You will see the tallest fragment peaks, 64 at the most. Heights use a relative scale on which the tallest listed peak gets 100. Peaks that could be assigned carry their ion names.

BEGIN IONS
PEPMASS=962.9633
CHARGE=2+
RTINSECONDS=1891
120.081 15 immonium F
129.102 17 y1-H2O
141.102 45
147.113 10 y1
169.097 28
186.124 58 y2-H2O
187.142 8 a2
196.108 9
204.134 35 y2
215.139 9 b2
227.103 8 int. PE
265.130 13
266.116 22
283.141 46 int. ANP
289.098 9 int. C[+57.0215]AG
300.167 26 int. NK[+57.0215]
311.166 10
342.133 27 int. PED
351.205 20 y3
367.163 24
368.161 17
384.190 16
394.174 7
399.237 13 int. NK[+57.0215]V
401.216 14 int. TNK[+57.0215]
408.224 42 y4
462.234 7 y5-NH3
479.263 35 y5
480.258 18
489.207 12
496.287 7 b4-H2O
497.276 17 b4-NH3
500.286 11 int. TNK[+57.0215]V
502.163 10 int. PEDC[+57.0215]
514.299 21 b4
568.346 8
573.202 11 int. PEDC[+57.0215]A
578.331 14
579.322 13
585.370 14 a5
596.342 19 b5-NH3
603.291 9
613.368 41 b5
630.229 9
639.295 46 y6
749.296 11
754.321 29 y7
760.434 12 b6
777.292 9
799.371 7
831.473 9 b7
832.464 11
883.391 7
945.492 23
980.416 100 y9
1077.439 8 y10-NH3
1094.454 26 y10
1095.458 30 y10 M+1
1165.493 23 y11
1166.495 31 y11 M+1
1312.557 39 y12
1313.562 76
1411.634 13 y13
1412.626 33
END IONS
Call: ITNK[+57.0215]VFANPEDC[+57.0215]AGFGK
Assignment confidence: favoured
Observed mass: 1923.912 Da

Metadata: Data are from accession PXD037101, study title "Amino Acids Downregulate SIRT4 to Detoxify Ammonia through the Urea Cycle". Taxon: Mus musculus. The sample: material: liver; extract: carbamyl-lysine peptide immunoenrichment. Digestion enzyme: trypsin. The mass spectrometer used was Orbitrap Fusion Lumos, with HCD as the fragmentation method.